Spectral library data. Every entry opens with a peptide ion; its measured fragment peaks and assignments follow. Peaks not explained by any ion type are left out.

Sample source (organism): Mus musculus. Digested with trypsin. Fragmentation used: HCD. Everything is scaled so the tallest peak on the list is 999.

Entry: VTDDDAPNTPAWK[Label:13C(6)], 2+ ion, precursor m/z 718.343
135.122/108 y1-H2O
136.106/205 y1-NH3
141.103/50 int(AP-CO)
153.133/250 y1
159.092/331 immonium W
169.097/180 int(AP)
173.129/811 a2
183.113/152 b2-H2O
187.071/29 int(DA)
189.087/96 int(TD-CO)
199.072/36 int(TD-H2O)
201.123/370 b2
203.067/61 int(DD-CO)
212.103/153 int(PN)
217.082/222 int(TD)
231.061/194 int(DD)
295.140/120 int(PNT-H2O)
298.139/111 b3-H2O
302.098/102 int(DDA)
313.151/385 int(PNT)
314.099/51 int(TDD-H2O)
321.202/45 y2-H2O
322.187/95 y2-NH3
332.109/181 int(TDD)
339.212/328 y2
346.088/267 int(DDD)
355.176/170 int(PAW)
410.226/37 y7²⁺
410.250/53 y3
417.125/57 int(DDDA)
431.180/34 b4
447.136/131 int(TDDD)
481.240/50 int(PNTPA)
507.302/999 y4
608.349/198 y5
667.320/98 int(PNTPAW)
722.392/44 y6
801.438/101 y7-H2O
802.420/35 y7-NH3
819.446/912 y7
890.482/269 y8
1005.508/94 y9
1120.537/49 y10
1235.561/158 y11
Match probability: 99%

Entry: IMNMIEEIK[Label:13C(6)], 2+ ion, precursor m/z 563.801
104.053/92 immonium M
135.123/135 y1-H2O
153.133/99 y1
217.137/999 a2
245.132/264 b2
266.217/161 y2
359.174/445 b3
372.175/237 int(IEE)
377.131/81 int(MNM)
377.248/91 y3-H2O
395.259/91 y3
488.217/77 int(NMIE)
506.291/118 y4-H2O
524.303/143 y4
637.384/127 y5
882.468/286 y7
1013.507/347 y8
Match probability: 99%

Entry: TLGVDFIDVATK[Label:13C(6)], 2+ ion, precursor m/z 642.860
120.081/118 immonium F
135.123/36 y1-H2O
136.107/26 y1-NH3
153.133/28 y1
187.108/36 int(VD-CO)
187.144/999 a2
215.103/30 int(VD)
215.139/289 b2
235.108/32 int(DF-CO)
254.181/79 y2
261.160/20 int(FI)
263.103/37 int(DF)
272.124/86 int(GVD)
272.161/191 b3
325.218/84 y3
376.187/63 int(DFI)
419.193/25 int(GVDF)
424.287/128 y4
491.214/83 int(DFID)
539.314/72 y5
652.396/75 y6
799.464/31 y7
914.491/99 y8
1070.579/97 y10
Match probability: 99%